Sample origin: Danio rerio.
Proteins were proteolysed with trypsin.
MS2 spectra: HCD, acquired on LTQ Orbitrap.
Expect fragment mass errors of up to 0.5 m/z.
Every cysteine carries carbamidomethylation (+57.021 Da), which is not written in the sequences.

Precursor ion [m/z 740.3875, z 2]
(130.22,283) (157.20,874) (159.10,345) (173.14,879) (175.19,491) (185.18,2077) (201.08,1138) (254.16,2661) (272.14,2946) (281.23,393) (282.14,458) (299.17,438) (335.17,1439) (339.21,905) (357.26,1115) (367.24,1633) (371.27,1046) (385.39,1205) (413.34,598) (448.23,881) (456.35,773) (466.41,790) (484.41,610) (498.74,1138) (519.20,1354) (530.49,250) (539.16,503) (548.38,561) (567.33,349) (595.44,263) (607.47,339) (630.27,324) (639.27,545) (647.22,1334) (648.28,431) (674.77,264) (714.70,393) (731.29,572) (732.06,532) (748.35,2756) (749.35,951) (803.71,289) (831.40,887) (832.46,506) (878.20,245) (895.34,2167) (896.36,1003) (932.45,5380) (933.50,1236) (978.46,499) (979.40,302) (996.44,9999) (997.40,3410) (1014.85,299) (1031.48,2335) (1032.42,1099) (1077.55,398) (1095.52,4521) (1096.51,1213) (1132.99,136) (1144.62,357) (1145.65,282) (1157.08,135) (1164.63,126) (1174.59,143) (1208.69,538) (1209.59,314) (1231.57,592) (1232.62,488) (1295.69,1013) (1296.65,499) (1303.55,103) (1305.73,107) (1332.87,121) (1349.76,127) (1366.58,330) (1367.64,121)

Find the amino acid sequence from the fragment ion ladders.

Precursor m/z = 740.3875, charge = 2+, neutral mass = 1478.760 Da.

y series, read from the C-terminus, starting from water plus a proton (19.018):
y1 175.19: +156.17 = R
y2 335.17: +159.98 = C(+57.02)
y3 448.23: +113.06 = L/I
y4 519.20: +70.97 = A
y5 647.22: +128.02 = K/Q
y6 748.35: +101.13 = T
y7 895.34: +146.99 = maybe F, or M(+15.99)
y8 996.44: +101.10 = T
y9 1095.52: +99.08 = V
y10 1208.69: +113.17 = L/I
y11 1295.69: +87.00 = S
y12 1366.58: +70.89 = A
Subtract the last y ion from the whole peptide (MH+): 113.19 = L/I

In the b series, reading runs from the N-terminus and begins at a proton (1.007):
b2 185.18: +184.17 = a gap, perhaps A + L/I, or P + S
b3 272.14: +86.96 = S
b4 385.39: +113.25 = L/I
b5 484.41: +99.02 = V
b(n) 1305.73: +821.32 = an unresolved gap
MH+ minus water minus the last b ion: 156.03 = R

What the steps support is LASLVT[146.99]T(K/Q)ALCR; they leave the rest open. L stands for leucine or isoleucine, which have the same mass.

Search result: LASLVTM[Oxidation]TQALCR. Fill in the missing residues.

Gap 146.99 -> M[Oxidation] (147.035)
Peptide mass: 1478.759 Da (calculated).

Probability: 0.99
Marked peaks: 157.20 = a2, 175.19 = y1, 185.18 = b2, 254.16 = b3-H2O, 272.14 = b3, 335.17 = y2, 357.26 = a4, 367.24 = b4-H2O, 385.39 = b4, 448.23 = y3, 456.35 = a5, 466.41 = b5-H2O, 484.41 = b5, 498.74 = y8^2+, 519.20 = y4, 548.38 = y9^2+, 567.33 = b6-H2O, 630.27 = y5-NH3, 647.22 = y5, 748.35 = y6, 749.35 = y6 M+1, 895.34 = y7, 896.36 = y7 M+1, 978.46 = y8-H2O, 996.44 = y8, 997.40 = y8 M+1, 1077.55 = y9-H2O, 1095.52 = y9, 1096.51 = y9 M+1, 1208.69 = y10, 1209.59 = y10 M+1, 1295.69 = y11, 1296.65 = y11 M+1, 1305.73 = b12, 1366.58 = y12, 1367.64 = y12 M+1